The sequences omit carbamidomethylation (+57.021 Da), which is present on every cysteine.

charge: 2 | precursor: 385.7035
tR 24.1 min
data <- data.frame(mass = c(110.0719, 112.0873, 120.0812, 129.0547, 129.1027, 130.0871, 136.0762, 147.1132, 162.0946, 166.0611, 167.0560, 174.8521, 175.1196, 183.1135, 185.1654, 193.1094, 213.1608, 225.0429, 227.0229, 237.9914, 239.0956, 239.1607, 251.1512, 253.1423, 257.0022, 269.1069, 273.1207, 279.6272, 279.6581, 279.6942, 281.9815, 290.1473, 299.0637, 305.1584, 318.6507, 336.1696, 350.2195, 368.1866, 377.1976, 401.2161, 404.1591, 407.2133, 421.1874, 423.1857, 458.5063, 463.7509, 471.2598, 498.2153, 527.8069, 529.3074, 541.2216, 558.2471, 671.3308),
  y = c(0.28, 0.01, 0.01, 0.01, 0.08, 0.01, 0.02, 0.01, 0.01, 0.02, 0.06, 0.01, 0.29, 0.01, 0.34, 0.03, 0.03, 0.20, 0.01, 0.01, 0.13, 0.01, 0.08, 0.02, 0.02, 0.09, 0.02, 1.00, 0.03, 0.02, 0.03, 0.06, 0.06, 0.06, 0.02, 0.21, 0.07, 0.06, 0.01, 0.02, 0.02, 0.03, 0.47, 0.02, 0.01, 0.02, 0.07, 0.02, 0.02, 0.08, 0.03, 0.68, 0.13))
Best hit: VLHMDR 0.98
Modified residues: none; Formula: C32H55N11O9S; Precursor error: +2.5 ppm; Order not fixed by the main ion series: none
Fragment matches: imm(H) 110.07, imm(R-NH3) 112.09, y1 175.12, a2 185.17, b2 213.16, int(LH) 251.15, int(HM) 269.11, y2-NH3 273.12, y4^2 279.63, y2 290.15, y5^2 336.17, b3 350.22, y3-NH3 404.16, y3 421.19, y4-NH3 541.22, y4 558.25, y5 671.33

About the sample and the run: Organism of origin: Homo sapiens. Digestion was done with trypsin. Frag. method: HCD.